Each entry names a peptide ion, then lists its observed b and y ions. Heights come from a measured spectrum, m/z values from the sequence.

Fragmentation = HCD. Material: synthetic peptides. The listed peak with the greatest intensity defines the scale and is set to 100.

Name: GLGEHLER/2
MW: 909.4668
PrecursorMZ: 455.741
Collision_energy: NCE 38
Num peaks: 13
171.1128 31 b2
175.1190 77 y1
228.1343 12 b3
277.6559 69 y4++
304.1616 20 y2
304.1635 20 b6++
342.1772 6 y5++
370.6879 33 y6++
417.2456 48 y3
427.2299 19 y7++
554.3045 60 y4
683.3471 18 y5
740.3686 100 y6

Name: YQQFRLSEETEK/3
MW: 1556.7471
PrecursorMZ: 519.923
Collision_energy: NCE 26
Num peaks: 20
147.1128 4 y1
276.1554 1 y2
292.1292 19 b2
362.1823 2 b5++
377.2031 2 y3
418.7243 1 b6++
420.1878 2 b3
462.2403 1 b7++
496.2564 3 y8++
506.2457 2 y4
569.7906 17 y9++
591.2829 1 b9++
633.8199 100 y10++
635.2883 2 y5
641.8068 1 b10++
697.8492 37 y11++
706.3281 1 b11++
722.3203 3 y6
835.4044 2 y7
991.5055 1 y8

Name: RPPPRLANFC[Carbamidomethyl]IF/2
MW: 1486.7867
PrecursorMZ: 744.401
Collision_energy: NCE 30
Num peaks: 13
166.0863 8 y1
254.1611 15 b2
279.1703 11 y2
451.7696 7 b8++
525.3038 7 b9++
604.3678 6 b5
605.3191 24 b10++
617.8237 9 y10++
661.8611 26 b11++
666.3501 21 y11++
1137.5874 5 y9
1234.6401 28 y10
1331.6929 100 y11

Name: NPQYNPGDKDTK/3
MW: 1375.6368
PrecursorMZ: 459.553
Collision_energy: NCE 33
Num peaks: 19
147.1128 24 y1
212.1030 7 b2
246.1448 2 y4++
248.1605 100 y2
332.1690 1 y6++
340.1616 10 b3
363.1874 19 y3
380.6954 74 y7++
437.7169 17 y8++
491.2824 18 y4
503.2249 27 b4
519.2485 24 y9++
606.3093 20 y5
617.2678 7 b5
631.8042 12 y11++
663.3308 27 y6
760.3835 71 y7
874.4265 12 y8
1037.4899 6 y9

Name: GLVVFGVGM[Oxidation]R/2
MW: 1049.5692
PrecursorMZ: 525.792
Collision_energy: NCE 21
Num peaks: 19
171.1128 13 b2
175.1190 1 y1
270.1812 61 b3
322.1544 3 y2
341.6707 4 y6++
369.2496 36 b4
379.1758 22 y3
391.2049 12 y7++
440.7391 20 y8++
478.2442 9 y4
516.3181 22 b5
535.2657 65 y5
573.3395 7 b6
672.4079 10 b7
682.3341 100 y6
729.4294 1 b8
781.4025 58 y7
876.4648 1 b9
880.4709 13 y8

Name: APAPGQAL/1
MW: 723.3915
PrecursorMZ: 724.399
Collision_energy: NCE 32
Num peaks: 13
132.1019 2 y1
169.0972 10 b2
203.1390 1 y2
240.1343 5 b3
331.1976 5 y3
337.1870 1 b4
388.2191 3 y4
394.2085 2 b5
485.2718 100 y5
522.2671 9 b6
556.3090 10 y6
593.3042 7 b7
653.3617 6 y7

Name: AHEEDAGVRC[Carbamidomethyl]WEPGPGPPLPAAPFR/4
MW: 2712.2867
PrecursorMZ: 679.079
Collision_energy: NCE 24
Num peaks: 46
175.1190 1 y1
209.1033 7 b2
210.1237 1 y3++
281.1608 1 y5++
329.6872 55 y6++
338.1459 3 b3
419.2401 6 y3
434.7556 2 y8++
467.1885 1 b4
480.8702 1 b12+++
483.2820 56 y9++
490.2773 7 y4
511.7927 1 y10++
532.2283 1 b14+++
560.3191 16 y11++
561.3143 9 y5
563.2407 1 b10++
564.5792 1 b15+++
582.2155 3 b5
583.5864 14 b16+++
588.8298 1 y12++
615.9373 23 b17+++
637.3562 13 y13++
648.2882 6 b18+++
653.2526 2 b6
656.2804 6 b11++
658.3671 100 y6
685.9829 2 b19+++
710.2740 1 b7
718.3338 2 b20+++
720.8017 40 b12++
769.3281 2 b13++
771.4512 4 y7
797.8388 30 b14++
809.3424 2 b8
846.3652 1 b15++
868.5040 33 y8
874.8759 69 b16++
923.4023 3 b17++
965.5567 8 y9
971.9286 1 b18++
1022.5782 4 y10
1028.4707 16 b19++
1311.5535 1 b11
1440.5961 6 b12
1748.8577 1 y16

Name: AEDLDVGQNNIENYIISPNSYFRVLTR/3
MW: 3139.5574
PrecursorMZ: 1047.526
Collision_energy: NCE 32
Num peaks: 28
175.1190 12 y1
201.0870 25 b2
276.1666 3 y2
316.1139 61 b3
389.2507 2 y3
429.1980 7 b4
488.3191 2 y4
521.2957 2 y8++
544.2249 20 b5
626.8435 18 y10++
643.2933 7 b6
670.3595 39 y11++
726.9016 15 y12++
783.4435 12 y13++
828.3734 1 b8
864.9752 8 y14++
921.9967 16 y15++
986.5180 24 y16++
1043.0601 12 y17++
1100.0814 14 y18++
1157.1029 24 y19++
1221.1322 11 y20++
1249.6429 100 y21++
1299.1771 27 y22++
1339.7117 3 y11
1356.6907 22 y23++
1413.2327 2 y24++
1470.7461 5 y25++

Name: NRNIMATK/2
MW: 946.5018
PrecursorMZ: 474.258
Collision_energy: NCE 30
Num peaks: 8
147.1128 100 y1
248.1605 43 y2
315.1630 10 b5++
319.1976 15 y3
498.2783 42 b4
629.3188 49 b5
700.3559 71 b6
801.4036 37 b7

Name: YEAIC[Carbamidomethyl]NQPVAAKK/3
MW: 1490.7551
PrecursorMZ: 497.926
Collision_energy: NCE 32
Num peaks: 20
147.1128 14 y1
275.2078 13 y2
293.1132 47 b2
307.2052 11 y6++
346.2449 11 y3
364.1503 47 b3
417.2820 27 y4
477.2344 20 b4
508.2713 28 y9++
516.3504 13 y5
564.8134 8 y10++
600.3319 22 y11++
613.4032 100 y6
637.2650 7 b5
664.8532 8 y12++
741.4617 5 y7
751.3079 2 b6
855.5047 13 y8
879.3665 2 b7
1015.5353 23 y9

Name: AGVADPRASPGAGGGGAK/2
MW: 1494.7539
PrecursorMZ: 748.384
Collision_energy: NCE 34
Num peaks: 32
147.1128 7 y1
218.1499 4 y2
228.1343 3 b3
275.1714 3 y3
299.1714 1 b4
332.1928 3 y4
389.2143 3 y5
414.1983 2 b5
446.2358 4 y6
517.2729 1 y7
541.7887 100 y13++
574.2944 1 y8
582.7914 1 b14++
611.3022 1 b15++
634.8207 1 y15++
639.8129 1 b16++
667.3522 1 b7
671.3471 5 y9
684.3549 1 y16++
712.8657 1 y17++
758.3792 2 y10
825.4213 3 b9
829.4163 2 y11
979.4955 1 b11
1050.5327 2 b12
1082.5702 11 y13
1107.5542 1 b13
1164.5756 1 b14
1197.5970 1 y14
1221.5970 1 b15
1278.6185 2 b16
1349.6556 2 b17